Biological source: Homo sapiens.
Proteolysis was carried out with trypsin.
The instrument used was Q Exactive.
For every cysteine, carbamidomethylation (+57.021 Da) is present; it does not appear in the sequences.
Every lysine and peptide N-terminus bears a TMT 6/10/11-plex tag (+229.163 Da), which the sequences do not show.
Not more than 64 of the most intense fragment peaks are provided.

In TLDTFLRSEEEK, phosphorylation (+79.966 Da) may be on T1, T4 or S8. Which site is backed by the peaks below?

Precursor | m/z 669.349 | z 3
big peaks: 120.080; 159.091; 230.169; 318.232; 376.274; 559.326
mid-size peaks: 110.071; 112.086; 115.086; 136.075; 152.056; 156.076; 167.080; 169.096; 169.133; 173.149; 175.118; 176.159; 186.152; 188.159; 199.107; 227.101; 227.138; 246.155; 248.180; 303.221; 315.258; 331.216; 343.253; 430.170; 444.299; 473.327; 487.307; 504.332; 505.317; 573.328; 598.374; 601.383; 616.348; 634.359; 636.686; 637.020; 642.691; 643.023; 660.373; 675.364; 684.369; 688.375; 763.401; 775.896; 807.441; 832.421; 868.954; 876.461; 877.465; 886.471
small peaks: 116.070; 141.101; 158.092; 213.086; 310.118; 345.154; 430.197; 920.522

The modification must be on S8, not on T4, to fit b4 at 660.373, b5 at 807.441 and b6 at 920.522. Take b3 at 559.326, b4 at 660.373 and b5 at 807.441: this evidence fits S8 and not T1. Site: S8. Peptide: TLDTFLRS[Phospho]EEEK.

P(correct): 99%
Marked peaks: 230.169 is tag ion, 376.274 is y1, 559.326 is b3, 120.080 is Imm-F, 660.373 is b4, 807.441 is b5, 637.020 is precursor-H3PO4³⁺ 13C, 331.216 is b1, 675.364 is y9-H3PO4²⁺, 505.317 is y2, 303.221 is a1, 634.359 is y3, 763.401 is y4, 832.421 is y5-H3PO4, 112.086 is Imm-R-NH3, 487.307 is y2-H2O, 636.686 is precursor-H3PO4³⁺, 616.348 is y3-H2O, 573.328 is b8-H3PO4²⁺, 444.299 is b2, 920.522 is b6